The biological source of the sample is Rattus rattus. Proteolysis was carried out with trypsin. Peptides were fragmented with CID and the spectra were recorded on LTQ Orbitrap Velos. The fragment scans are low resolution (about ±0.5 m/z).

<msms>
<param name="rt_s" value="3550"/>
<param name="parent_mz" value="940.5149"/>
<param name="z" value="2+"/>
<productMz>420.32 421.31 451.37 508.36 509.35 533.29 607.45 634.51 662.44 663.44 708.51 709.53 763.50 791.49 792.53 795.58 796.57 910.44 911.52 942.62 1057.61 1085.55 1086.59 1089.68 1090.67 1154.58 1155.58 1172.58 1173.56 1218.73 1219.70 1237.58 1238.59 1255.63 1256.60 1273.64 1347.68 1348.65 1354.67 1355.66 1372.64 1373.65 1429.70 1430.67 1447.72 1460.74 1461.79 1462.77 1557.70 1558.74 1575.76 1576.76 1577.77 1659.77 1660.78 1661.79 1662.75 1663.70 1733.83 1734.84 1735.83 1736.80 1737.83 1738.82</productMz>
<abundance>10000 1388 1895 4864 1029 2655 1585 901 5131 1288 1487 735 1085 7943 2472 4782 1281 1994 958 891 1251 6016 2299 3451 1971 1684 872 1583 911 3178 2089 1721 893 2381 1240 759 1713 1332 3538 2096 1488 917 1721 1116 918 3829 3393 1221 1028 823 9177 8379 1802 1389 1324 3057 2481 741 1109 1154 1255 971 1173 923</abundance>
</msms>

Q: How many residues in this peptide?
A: The peptide has 11 residues.

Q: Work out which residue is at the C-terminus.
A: Lysine (K).

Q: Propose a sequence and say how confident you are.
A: [+304.2054]-DLEEFFSTVGK[+304.2054]
Est. probability: 99%

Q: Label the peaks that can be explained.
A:
420.32: b1
791.49: b4
1085.55: b6
662.44: b3
508.36: y2
795.58: y5
1460.74: y10
1354.67: b9-H2O
1089.68: y7
1461.79: y10 13C
1218.73: y8
533.29: b2
792.53: b4 13C
1255.63: b8-H2O
1086.59: b6 13C
1355.66: b9-H2O 13C
1219.70: y8 13C
1090.67: y7 13C
451.37: y1
1429.70: b10
1347.68: y9
1154.58: b7-H2O
607.45: y3
1172.58: b7
1372.64: b9
708.51: y4
421.31: b1 13C
1348.65: y9 13C
663.44: b3 13C
796.57: y5 13C
1057.61: a6
1256.60: b8-H2O 13C
1430.67: b10 13C
763.50: a4
509.35: y2 13C
1373.65: b9 13C
1173.56: b7 13C
634.51: a3
942.62: y6
1155.58: b7-H2O 13C
1273.64: b8
709.53: y4 13C